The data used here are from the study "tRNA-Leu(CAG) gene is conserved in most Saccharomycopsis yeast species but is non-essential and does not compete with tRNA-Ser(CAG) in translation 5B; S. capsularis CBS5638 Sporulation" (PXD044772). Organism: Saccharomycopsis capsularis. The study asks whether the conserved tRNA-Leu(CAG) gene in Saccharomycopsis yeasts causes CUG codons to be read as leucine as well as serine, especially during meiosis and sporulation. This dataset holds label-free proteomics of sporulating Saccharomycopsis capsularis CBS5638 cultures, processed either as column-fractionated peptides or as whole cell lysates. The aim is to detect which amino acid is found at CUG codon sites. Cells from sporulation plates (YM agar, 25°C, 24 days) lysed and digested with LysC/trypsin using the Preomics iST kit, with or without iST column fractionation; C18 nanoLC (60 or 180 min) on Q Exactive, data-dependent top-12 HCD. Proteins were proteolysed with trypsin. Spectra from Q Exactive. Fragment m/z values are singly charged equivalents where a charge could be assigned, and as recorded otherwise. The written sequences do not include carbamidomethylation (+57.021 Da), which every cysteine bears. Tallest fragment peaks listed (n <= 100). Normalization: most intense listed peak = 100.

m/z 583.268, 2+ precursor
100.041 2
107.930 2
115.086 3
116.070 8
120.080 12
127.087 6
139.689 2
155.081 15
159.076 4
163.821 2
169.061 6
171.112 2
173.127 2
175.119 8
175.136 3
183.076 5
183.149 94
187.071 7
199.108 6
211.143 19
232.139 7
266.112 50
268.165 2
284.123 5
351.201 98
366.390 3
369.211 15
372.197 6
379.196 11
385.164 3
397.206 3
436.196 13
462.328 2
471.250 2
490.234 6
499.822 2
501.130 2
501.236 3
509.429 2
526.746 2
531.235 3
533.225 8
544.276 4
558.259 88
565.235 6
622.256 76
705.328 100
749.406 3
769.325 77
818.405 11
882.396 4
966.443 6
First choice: EGPLFGENM[Oxidation]R, 0.99
Molecular formula: C49H76N14O17S | Cleavages seen: 7 of 9 | Protein: Elongation factor 2 (DASC09_040460, A0AAV5QQ82)
Annotation: 705.328 y6-CH4SO+, 558.259 y5-CH4SO+, 769.325 y6+, 622.256 y5+, 266.112 b3-H2O+, 369.211 a4+, 436.196 y3+, 120.080 F immonium, 379.196 b4-H2O+, 175.119 y1+, 187.071 b2+, 490.234 y8++, 372.197 y3-CH4SO+, 169.061 b2-H2O+, 565.235 y4+, 284.123 b3+, 544.276 b5+, 882.396 y7+, 159.076 a2+, 385.164 y6++, 397.206 b4+, 501.236 y4-CH4SO+, 268.165 internal GPL